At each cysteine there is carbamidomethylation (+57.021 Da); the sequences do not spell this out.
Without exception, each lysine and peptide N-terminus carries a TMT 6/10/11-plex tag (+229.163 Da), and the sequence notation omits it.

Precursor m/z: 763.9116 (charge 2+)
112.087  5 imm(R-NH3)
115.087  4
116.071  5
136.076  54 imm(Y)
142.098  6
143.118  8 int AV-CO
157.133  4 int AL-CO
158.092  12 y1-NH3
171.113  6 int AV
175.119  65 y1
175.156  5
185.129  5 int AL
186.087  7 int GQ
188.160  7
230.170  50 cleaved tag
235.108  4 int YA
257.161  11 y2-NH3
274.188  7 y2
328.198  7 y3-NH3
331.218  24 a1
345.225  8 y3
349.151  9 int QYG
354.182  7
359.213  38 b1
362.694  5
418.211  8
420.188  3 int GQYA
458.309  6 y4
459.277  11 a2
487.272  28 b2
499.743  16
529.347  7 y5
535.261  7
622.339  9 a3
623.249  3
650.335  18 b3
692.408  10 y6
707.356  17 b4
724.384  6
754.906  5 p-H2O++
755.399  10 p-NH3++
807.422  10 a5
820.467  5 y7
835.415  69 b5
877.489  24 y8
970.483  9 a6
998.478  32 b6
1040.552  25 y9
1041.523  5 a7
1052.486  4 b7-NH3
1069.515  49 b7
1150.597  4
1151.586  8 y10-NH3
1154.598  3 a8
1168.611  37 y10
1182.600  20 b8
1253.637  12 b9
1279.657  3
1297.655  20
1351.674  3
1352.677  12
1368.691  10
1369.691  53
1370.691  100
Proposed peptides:
1. EQYGQYALAVR | 99%
Theoretical neutral mass: 1525.8092 Da
Precursor error: -0.4 ppm
Matched intensity: 73%
Backbone bonds with an ion: 10 of 10
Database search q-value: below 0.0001
Source protein: Desmoglein-1 (DSG1, Q02413)
Residues: 228-238
Taxon: Homo sapiens
Residues the ladder does not order: none

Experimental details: The sample was obtained from Homo sapiens. Experimental condition: strain: HEK293; material: cell lysate; treatment: anti-myc co-immunoprecipitation (PMP22 bait); extract: anti-myc immunoprecipitate; method: TMT 6-plex, MudPIT LC-MS/MS. The peptides result from digestion with trypsin. The technique used to fragment the peptides was HCD.